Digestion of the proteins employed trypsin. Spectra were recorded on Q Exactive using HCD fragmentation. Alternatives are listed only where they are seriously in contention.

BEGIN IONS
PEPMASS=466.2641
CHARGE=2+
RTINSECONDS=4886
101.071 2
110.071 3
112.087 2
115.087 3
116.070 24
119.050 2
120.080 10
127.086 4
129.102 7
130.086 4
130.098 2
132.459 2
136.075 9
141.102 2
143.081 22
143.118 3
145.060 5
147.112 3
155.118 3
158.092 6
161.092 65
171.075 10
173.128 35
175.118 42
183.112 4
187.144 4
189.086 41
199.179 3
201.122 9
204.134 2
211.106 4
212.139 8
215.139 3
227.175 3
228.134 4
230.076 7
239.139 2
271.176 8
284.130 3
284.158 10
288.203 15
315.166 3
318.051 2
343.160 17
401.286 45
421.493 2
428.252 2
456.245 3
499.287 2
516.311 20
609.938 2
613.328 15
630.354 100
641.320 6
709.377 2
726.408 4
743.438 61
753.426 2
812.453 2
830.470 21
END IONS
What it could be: {"TSINDLLR": "highly likely, 95%"}
Mods: none; Matched intensity: 78%
Ion assignments: y1+ (175.118) | y2+ (288.203) | y3+ (401.286) | y4+ (516.311) | y5+ (630.354) | y6+ (743.438) | y7+ (830.470) | b2+ (189.086) | y1-NH3+ (158.092) | y2-NH3+ (271.176) | y4-NH3+ (499.287) | y5-NH3+ (613.328) | y6-NH3+ (726.408) | y7-H2O+ (812.453) | b2-H2O+ (171.075) | b3-H2O+ (284.158) | a2+ (161.092) | int(SI-CO) (173.128) | int(SI-H2O) (183.112) | int(LL-CO) (199.179) | int(SI) (201.122) | int(LL) (227.175) | int(IN) (228.134) | int(ND) (230.076) | int(SIN) (315.166) | int(IND) (343.160) | int(INDL) (456.245) | imm(R-NH3) (112.087)